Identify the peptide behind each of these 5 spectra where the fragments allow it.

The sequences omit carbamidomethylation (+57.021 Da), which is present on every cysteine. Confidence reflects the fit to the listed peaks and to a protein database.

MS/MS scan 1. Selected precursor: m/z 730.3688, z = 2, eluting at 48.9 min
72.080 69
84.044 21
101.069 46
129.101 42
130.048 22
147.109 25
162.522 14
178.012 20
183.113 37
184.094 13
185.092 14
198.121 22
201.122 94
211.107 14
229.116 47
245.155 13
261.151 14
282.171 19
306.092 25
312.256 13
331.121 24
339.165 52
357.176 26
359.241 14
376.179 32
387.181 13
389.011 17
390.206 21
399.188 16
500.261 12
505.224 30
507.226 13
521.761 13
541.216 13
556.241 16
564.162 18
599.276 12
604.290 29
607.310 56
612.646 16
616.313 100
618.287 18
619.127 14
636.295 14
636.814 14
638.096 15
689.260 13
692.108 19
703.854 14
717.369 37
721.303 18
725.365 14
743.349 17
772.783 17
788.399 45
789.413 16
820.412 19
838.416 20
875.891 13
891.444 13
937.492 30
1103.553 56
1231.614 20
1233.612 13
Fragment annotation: 147.11 y(1)+ +K, 261.15 y(2)+ +N, 376.18 y(3)+ +D, 505.22 y(4)+ +E, 604.29 y(5)+ +V, 717.37 y(6)+ +L, 788.40 y(7)+ +A, 1103.55 y(10)+ +N(+0.98)SL, 1231.61 y(11)+ +Q, 616.31 y(11)++, 229.12 b(2)+ +EV, 357.18 b(3)+ +Q, 743.35 b(7)+, 129.10 y(1)-H2O+, 607.31 y(11)-H2O++, 211.11 b(2)-H2O+, 339.17 b(3)-H2O+, 541.22 b(5)-H2O+, 838.42 b(8)-H2O+, 937.49 b(9)-H2O+, 201.12 a(2)+, 331.12 int. QN(+0.98)S, 72.08 Imm-V, 84.04 Imm-E-H2O, 101.07 Imm-Q
Proposed sequence: EVQN(+0.98)SLALVEDNK - very strong, 98%
Modified residues: deamidation on N4
Cleavages seen: 9 of 12

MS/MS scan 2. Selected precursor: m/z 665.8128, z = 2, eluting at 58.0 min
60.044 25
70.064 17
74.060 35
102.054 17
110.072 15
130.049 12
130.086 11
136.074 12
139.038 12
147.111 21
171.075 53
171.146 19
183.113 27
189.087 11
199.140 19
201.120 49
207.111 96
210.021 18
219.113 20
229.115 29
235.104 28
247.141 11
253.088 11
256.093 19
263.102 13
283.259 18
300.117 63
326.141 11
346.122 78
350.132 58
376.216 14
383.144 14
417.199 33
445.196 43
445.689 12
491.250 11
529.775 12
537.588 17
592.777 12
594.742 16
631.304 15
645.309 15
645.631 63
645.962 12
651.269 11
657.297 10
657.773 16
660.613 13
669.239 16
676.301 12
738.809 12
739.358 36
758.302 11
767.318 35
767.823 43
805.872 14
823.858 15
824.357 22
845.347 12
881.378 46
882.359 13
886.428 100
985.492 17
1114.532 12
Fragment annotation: 147.11 y(1)+ +K, 376.22 y(3)+ +TQ, 491.25 y(4)+ +D, 739.36 y(6)+ +TF, 886.43 y(7)+ +F, 985.49 y(8)+ +V, 1114.53 y(9)+ +E, 130.05 b(1)+ +(+27.99)-T, 346.12 b(3)+ +SE, 445.20 b(4)+ +V, 130.09 y(1)-NH3+, 592.78 y(10)-NH3++, 102.05 a(1)+, 189.09 a(2)+, 657.30 precursor-NH3++, 60.04 Imm-S, 74.06 Imm-T
Proposed sequence: (+27.99)-TSEVFTFDTQK - moderate, 80% / TS(+27.99)EVFTFDTQK - very weak, 5% / anything else - very weak, 15%
Localization is not certain.

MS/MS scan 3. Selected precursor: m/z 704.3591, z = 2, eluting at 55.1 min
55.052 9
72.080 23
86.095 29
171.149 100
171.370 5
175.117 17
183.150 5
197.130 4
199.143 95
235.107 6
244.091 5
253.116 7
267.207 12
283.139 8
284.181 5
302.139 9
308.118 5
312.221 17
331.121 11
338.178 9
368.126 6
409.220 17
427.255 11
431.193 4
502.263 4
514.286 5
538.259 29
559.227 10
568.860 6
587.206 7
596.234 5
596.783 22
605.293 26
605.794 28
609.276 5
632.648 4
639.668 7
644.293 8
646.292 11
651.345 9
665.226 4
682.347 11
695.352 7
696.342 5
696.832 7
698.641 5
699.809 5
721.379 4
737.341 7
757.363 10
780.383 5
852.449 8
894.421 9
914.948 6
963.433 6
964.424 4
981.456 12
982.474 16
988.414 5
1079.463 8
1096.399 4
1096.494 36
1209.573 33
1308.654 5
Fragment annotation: 175.12 y(1)+ +R, 338.18 y(2)+ +Y, 409.22 y(3)+ +A, 538.26 y(4)+ +E, 651.35 y(5)+ +I, 780.38 y(6)+ +E, 894.42 y(7)+ +N, 981.46 y(8)+ +S, 1096.49 y(9)+ +D, 1209.57 y(10)+ +I, 605.29 y(10)++, 1308.65 y(11)+ +V, 199.14 b(2)+ +VV, 427.26 b(4)+ +ID, 514.29 b(5)+ +S, 757.36 b(7)+ +NE, 964.42 y(8)-NH3+, 1079.46 y(9)-NH3+, 596.78 y(10)-NH3++, 852.45 b(8)-H2O+, 982.47 b(9)-NH3+, 171.15 a(2)+, 695.35 precursor-H2O++, 235.11 int. AY, 244.09 int. NE, 331.12 int. SNE, 72.08 Imm-V, 86.10 Imm-L/I, 605.79 y(10)++ 13C
Proposed sequence: VVIDSNEIEAYR - very strong, 99%
Modified residues: none
Cleavages seen: 11 of 11

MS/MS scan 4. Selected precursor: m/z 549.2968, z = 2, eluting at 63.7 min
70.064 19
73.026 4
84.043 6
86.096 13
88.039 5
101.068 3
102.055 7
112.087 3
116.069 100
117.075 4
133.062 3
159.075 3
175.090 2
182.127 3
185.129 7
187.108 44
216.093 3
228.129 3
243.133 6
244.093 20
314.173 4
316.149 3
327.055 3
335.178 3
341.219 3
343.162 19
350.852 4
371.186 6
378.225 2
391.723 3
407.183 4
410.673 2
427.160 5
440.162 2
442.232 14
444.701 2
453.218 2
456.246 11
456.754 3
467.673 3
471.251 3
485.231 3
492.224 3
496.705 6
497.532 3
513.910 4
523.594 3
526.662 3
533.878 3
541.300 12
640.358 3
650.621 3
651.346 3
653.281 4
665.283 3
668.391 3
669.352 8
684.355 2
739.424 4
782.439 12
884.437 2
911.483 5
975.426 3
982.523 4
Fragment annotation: 116.07 y(1)+ +P, 187.11 y(2)+ +A, 316.15 y(3)+ +E, 244.09 b(2)+ +DQ, 343.16 b(3)+ +V, 442.23 b(4)+ +V, 541.30 b(5)+ +V, 669.35 b(6)+ +Q, 782.44 b(7)+ +I, 911.48 b(8)+ +E, 982.52 b(9)+ +A, 651.35 b(6)-H2O+, 88.04 a(1)+, 243.13 int. IE, 314.17 int. IEA, 341.22 int. VQI, 70.06 Imm-P, 84.04 Imm-E-H2O, 86.10 Imm-L/I, 102.06 Imm-E
Proposed sequence: DQVVVQIEAP - very strong, 99%
Modified residues: none
Cleavages seen: 8 of 9

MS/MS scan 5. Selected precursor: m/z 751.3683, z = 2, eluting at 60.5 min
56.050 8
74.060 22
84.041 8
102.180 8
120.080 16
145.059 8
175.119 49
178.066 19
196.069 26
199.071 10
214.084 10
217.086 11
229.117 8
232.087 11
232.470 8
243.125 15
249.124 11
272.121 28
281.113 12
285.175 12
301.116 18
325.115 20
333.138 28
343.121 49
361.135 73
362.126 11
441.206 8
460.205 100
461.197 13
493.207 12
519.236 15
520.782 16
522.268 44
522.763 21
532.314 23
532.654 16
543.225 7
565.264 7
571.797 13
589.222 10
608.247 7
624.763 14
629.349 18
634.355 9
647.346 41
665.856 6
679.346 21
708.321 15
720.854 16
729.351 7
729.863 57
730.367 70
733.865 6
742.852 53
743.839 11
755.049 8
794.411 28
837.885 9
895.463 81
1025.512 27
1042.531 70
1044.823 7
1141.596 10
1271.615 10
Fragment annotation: 175.12 y(1)+ +R, 532.31 y(4)+ +TQK, 647.35 y(5)+ +D, 794.41 y(6)+ +F, 895.46 y(7)+ +T, 1042.53 y(8)+ +F, 1141.60 y(9)+ +V, 679.35 y(11)++ +SE, 145.06 b(1)+ +(+43.01)-T, 361.14 b(3)+ +SE, 460.21 b(4)+ +V, 708.32 b(6)+ +FT, 1025.51 y(8)-NH3+, 214.08 b(2)-H2O+, 343.12 b(3)-H2O+, 333.14 a(3)+, 742.85 precursor-NH3++, 229.12 int. EV, 249.12 int. FT, 74.06 Imm-T, 120.08 Imm-F
Proposed sequence: (+43.01)-TSEVFTFDTQKR - strong, 90%
Modified residues: carbamylation on the N-terminus
Cleavages seen: 8 of 11

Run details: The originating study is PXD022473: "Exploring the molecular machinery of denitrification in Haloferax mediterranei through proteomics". The sample was obtained from Haloferax mediterranei ATCC 33500. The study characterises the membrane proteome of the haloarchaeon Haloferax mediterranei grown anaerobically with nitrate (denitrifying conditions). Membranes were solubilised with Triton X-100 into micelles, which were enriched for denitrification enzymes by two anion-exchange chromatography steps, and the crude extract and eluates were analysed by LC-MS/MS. Membrane pellet solubilised with Triton X-100, enriched by DEAE-Sepharose then Q-Sepharose; TCA precipitation, reduction, alkylation, trypsin in-solution digestion, C18 desalting; Agilent 1290 LC with AdvanceBio peptide mapping column, 6550 QTOF, positive ESI, Auto MS/MS top 20. Cleavage enzyme: trypsin. Frag. method: CID.